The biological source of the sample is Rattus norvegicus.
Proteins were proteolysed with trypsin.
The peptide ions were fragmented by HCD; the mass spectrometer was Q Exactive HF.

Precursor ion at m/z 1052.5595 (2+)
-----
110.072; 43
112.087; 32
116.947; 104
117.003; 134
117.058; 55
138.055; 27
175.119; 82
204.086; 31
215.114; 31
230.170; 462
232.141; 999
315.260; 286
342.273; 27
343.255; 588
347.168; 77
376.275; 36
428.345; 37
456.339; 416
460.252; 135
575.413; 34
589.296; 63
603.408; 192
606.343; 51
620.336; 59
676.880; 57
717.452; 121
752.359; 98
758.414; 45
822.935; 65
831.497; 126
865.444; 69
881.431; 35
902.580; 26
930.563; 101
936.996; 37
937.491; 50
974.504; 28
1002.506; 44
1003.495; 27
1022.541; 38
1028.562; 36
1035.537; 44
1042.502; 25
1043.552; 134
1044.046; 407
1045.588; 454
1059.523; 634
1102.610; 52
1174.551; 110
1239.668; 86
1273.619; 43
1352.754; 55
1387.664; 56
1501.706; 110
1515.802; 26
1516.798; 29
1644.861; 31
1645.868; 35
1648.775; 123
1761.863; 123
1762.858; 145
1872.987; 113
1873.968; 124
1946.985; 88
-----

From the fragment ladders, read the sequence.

Precursor m/z 1052.5595 at 2+ works out to 2103.104 Da neutral mass.

Take water plus a proton (19.018) as the start and read the y series from the C-terminus:
y1 175.119: +156.101 = R
y2 232.141: +57.022 = G
y3 347.168: +115.027 = D
y4 460.252: +113.084 = L/I
y5 589.296: +129.044 = E
y6 752.359: +163.063 = Y
y7 865.444: +113.085 = L/I
y8 1002.506: +137.062 = H
y9 1059.523: +57.017 = G
y10 1174.551: +115.028 = D
y11 1273.619: +99.068 = V
y12 1387.664: +114.045 = N
y13 1501.706: +114.042 = N
y14 1648.775: +147.069 = F
y15 1761.863: +113.088 = L/I
Last y ion to MH+: 342.25 = L/I with the terminal +229.16

The b series goes from the N-terminus, and its starting value is a proton (1.007):
b1 343.255: +342.248 = L/I with the terminal +229.16
b2 456.339: +113.084 = L/I
b3 603.408: +147.069 = F
b4 717.452: +114.044 = N
b5 831.497: +114.045 = N
b6 930.563: +99.066 = V
b7 1045.588: +115.025 = D
b8 1102.610: +57.022 = G
b9 1239.668: +137.058 = H
b10 1352.754: +113.086 = L/I
b12 1644.861: +292.107 = maybe E + Y; order not shown
b14 1872.987: +228.126 = maybe D + L/I, or E + V; order not shown
What remains between the final b ion and the whole peptide (MH+, less water)? 213.11 = maybe G + R, or N + V; order not shown

Record: peptide (+229.16)-ILFNNVDGHLYELDGR, matched; mass 2103.095 Da, calculated. The mass differences alone cannot distinguish L from I.

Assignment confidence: near certain, 99%
Marked peaks: {"175.119": "y1", "232.141": "y2", "347.168": "y3", "460.252": "y4", "589.296": "y5", "752.359": "y6", "865.444": "y7", "1002.506": "y8", "1059.523": "y9", "1174.551": "y10", "1273.619": "y11", "1387.664": "y12", "1501.706": "y13", "1648.775": "y14", "1761.863": "y15", "881.431": "y15²⁺", "343.255": "b1", "456.339": "b2", "603.408": "b3", "717.452": "b4", "831.497": "b5", "930.563": "b6", "1045.588": "b7", "1102.610": "b8", "1239.668": "b9", "620.336": "b9²⁺", "1352.754": "b10", "676.880": "b10²⁺", "758.414": "b11²⁺", "1644.861": "b12", "822.935": "b12²⁺", "1872.987": "b14", "936.996": "b14²⁺", "215.114": "y2-NH3", "1042.502": "y9-NH3", "1028.562": "b7-NH3", "315.260": "a1", "428.345": "a2", "575.413": "a3", "1043.552": "precursor-H2O²⁺", "1044.046": "precursor-NH3²⁺", "110.072": "Imm-H", "112.087": "Imm-R-NH3", "230.170": "intact tag", "937.491": "b14²⁺ M+1", "1645.868": "b12 M+1", "1762.858": "y15 M+1"}